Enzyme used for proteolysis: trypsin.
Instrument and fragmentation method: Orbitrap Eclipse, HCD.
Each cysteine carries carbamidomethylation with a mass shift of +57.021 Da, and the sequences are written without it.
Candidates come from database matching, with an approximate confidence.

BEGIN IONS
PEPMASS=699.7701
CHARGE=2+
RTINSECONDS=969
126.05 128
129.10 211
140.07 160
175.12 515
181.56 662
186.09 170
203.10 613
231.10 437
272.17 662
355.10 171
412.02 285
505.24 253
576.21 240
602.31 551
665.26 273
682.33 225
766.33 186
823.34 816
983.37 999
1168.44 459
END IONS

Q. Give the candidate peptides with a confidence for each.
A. TEGQCGTCTNDR
Chance of being right: 99%

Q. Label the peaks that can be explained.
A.
175.12 y1
505.24 y4
665.26 y5
766.33 y6
823.34 y7
983.37 y8
1168.44 y10
231.10 b2
576.21 b5
203.10 a2
186.09 internal GQ